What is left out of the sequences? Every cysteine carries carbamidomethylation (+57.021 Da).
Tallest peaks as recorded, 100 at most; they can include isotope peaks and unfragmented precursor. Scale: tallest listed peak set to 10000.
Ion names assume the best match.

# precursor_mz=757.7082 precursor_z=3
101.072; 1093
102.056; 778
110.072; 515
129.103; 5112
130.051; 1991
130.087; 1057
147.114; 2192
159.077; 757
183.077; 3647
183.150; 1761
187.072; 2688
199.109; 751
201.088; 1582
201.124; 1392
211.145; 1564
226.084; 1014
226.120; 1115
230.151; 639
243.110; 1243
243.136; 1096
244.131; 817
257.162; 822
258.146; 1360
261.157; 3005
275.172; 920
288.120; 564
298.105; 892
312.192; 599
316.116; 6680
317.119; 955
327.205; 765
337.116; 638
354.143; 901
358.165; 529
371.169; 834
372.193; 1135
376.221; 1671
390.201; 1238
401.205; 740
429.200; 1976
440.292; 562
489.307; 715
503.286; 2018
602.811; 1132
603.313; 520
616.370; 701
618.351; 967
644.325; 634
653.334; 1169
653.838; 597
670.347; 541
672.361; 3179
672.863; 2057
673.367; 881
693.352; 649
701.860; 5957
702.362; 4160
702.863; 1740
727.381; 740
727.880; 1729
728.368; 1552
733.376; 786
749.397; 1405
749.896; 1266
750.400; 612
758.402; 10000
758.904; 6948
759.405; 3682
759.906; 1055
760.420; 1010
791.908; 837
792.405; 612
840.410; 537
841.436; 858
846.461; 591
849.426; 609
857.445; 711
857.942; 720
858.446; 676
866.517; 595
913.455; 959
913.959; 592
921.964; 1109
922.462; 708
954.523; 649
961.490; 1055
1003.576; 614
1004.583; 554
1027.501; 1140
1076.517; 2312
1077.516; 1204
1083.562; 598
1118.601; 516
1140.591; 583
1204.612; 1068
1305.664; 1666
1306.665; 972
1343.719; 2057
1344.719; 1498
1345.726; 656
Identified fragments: b3 316.12, y1-H2O 129.10, b2-H2O 183.08, y11++ 672.36, y2 261.16, internal AD 187.07, y1 147.11, y11++ iso1 672.86, y11 1343.72, y4 503.29, b1 130.05, b4 429.20, y12-NH3++ 727.88, b2 201.09, y11 iso1 1344.72, internal NQ 243.11, y3 390.20, y17-NH3++ 1027.50, y3-H2O 372.19, internal QP 226.12, y15++ 921.96, internal LE 243.14, imm(Q) 101.07, y1-NH3 130.09, y15-NH3++ 913.46, b3 iso1 317.12, b3-H2O 298.11, y11++ iso2 673.37, y13-NH3++ 791.91, internal NQQ 371.17, y2-NH3 244.13, a1 102.06, internal AD-CO 159.08, a4 401.21, y12-H2O++ 727.38, y14++ iso1 857.94, y14++ 857.45, y15++ iso1 922.46, y5 616.37, y14++ iso2 858.45, y11 iso2 1345.73, y8 1003.58, y13-NH3++ iso1 792.41, y7 866.52, y15-NH3++ iso1 913.96, a3 288.12, y8 iso1 1004.58, internal DLE 358.17, y9 1118.60, imm(H) 110.07
Best match: [Acetyl]-SADLENQQPQDHHLIIENK (99%)
Modified residues: acetylation on the N-terminus
Formula: C96H151N29O35
Calculated mass: 2270.0927 Da
Matched intensity: 48%
Bonds covered: 14 of 18
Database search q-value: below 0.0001
Organism: Candida albicans
Looks chimeric with: LPTKDDIDELTQK (2+), giving b2 211.15, y2 275.17, b3 312.19, y3 376.22, b4 440.29, y4 489.31, y5 618.35, b6 670.35, y6 733.38, y7 846.46, y8 961.49, y9 1076.52, b10 1140.59, y10 1204.61, y11 1305.66

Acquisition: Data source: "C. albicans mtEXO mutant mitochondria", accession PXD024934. The analysed material came from Candida albicans. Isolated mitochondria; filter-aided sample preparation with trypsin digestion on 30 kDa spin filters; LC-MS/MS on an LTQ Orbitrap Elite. Experimental condition: material: isolated mitochondria; extract: FASP trypsin digest. Proteolytic enzyme: trypsin. For these measurements the instrument was LTQ Orbitrap Elite and fragmentation was done by HCD.